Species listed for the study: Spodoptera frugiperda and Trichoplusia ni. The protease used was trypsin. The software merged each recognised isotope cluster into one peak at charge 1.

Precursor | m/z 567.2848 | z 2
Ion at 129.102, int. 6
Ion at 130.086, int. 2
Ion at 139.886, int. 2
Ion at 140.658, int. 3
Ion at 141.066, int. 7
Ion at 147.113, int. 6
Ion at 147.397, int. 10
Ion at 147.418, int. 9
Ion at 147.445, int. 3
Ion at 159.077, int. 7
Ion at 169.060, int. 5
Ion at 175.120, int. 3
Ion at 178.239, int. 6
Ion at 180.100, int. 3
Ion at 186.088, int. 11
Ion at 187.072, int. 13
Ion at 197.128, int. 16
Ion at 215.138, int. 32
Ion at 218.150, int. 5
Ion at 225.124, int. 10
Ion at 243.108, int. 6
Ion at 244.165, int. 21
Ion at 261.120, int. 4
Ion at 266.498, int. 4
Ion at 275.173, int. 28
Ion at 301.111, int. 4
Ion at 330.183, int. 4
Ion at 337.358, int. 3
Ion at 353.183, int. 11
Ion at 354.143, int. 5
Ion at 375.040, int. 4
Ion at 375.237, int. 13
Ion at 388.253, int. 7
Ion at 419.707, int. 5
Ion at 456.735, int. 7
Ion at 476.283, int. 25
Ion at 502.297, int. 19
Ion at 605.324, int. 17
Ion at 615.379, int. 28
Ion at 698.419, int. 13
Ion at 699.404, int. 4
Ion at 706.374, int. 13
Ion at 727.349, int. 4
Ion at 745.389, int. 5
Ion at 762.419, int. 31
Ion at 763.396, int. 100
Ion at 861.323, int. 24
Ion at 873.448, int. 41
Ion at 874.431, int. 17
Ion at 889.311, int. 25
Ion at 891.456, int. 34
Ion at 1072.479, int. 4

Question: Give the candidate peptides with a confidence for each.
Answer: {"ADGQM(ox)INIGAK": "confident, 99%"}

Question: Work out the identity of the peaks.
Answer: y1 (147.113) | y2 (218.150) | y3 (275.173) | y4 (388.253) | y5 (502.297) | y6 (615.379) | y7 (762.419) | b2 (187.072) | y1-H2O (129.102) | y1-NH3 (130.086) | y7-CH4SO (698.419) | y7-NH3 (745.389) | y8-NH3 (873.448) | b2-H2O (169.060) | b4-H2O (354.143) | a2 (159.077)